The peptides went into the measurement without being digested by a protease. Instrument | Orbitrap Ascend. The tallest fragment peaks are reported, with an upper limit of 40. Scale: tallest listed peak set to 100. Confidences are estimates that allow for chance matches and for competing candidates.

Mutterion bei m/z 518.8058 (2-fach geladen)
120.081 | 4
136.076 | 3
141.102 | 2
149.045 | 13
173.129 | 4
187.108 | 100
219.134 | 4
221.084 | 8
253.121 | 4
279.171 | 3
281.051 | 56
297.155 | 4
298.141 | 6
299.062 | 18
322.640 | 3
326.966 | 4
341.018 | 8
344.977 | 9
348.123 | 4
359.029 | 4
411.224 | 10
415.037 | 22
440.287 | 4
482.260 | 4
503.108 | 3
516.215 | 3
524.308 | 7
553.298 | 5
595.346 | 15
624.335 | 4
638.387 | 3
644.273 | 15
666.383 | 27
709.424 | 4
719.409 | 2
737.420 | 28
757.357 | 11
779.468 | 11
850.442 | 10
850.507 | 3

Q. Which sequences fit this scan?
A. APAELLAALPA (99%)

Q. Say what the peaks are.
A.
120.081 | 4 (n/a)
136.076 | 3 (n/a)
141.102 | 2 (a2)
149.045 | 13 (n/a)
173.129 | 4 (n/a)
187.108 | 100 (y2)
219.134 | 4 (n/a)
221.084 | 8 (n/a)
253.121 | 4 (n/a)
279.171 | 3 (n/a)
281.051 | 56 (n/a)
297.155 | 4 (n/a)
298.141 | 6 (internal PAE)
299.062 | 18 (n/a)
322.640 | 3 (n/a)
326.966 | 4 (n/a)
341.018 | 8 (n/a)
344.977 | 9 (n/a)
348.123 | 4 (n/a)
359.029 | 4 (n/a)
411.224 | 10 (internal PAEL)
415.037 | 22 (n/a)
440.287 | 4 (n/a)
482.260 | 4 (b5)
503.108 | 3 (n/a)
516.215 | 3 (n/a)
524.308 | 7 (internal PAELL)
553.298 | 5 (n/a)
595.346 | 15 (b6)
624.335 | 4 (n/a)
638.387 | 3 (a7)
644.273 | 15 (n/a)
666.383 | 27 (b7)
709.424 | 4 (a8)
719.409 | 2 (b8-H2O)
737.420 | 28 (b8)
757.357 | 11 (n/a)
779.468 | 11 (y8-H2O)
850.442 | 10 (n/a)
850.507 | 3 (b9)

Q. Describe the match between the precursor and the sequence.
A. We calculate m/z 518.8055, so the error is +0.6 ppm.

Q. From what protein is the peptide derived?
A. Matrix-remodeling-associated protein 7 (MXRA7, P84157), residues 3 to 13.